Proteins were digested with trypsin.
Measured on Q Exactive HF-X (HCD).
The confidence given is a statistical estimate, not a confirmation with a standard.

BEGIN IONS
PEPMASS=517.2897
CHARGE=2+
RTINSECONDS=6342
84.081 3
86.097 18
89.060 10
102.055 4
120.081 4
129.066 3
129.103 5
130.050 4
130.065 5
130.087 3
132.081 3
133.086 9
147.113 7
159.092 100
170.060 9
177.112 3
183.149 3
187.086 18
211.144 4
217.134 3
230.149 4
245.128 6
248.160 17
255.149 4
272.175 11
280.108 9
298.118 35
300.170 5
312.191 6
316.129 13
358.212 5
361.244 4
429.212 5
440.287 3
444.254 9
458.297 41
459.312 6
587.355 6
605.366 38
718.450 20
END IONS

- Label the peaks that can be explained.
  147.113 y1
248.160 y2
361.244 y3
458.297 y4
605.366 y5
718.450 y6
130.050 b1
316.129 b2
429.212 b3
129.103 y1-H2O
130.087 y1-NH3
230.149 y2-H2O
440.287 y4-H2O
587.355 y5-H2O
444.254 y7-NH3++
298.118 b2-H2O
102.055 a1
183.149 int(PL-CO)
211.144 int(PL)
217.134 int(FP-CO)
245.128 int(FP)
272.175 int(WL-CO)
300.170 int(WL)
312.191 int(PLT)
358.212 int(LFP)
84.081 imm K-NH3
86.097 imm L/I
120.081 imm F
159.092 imm W

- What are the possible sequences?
  (+42.01)-SWLFPLTK
Match probability: 99%
Close rivals: none

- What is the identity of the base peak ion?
  m/z 159.092 = imm W; the immonium ion of tryptophan.

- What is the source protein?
  Vacuolar protein sorting-associated protein 37A (VPS37A, Q8NEZ2), residues 2 to 9.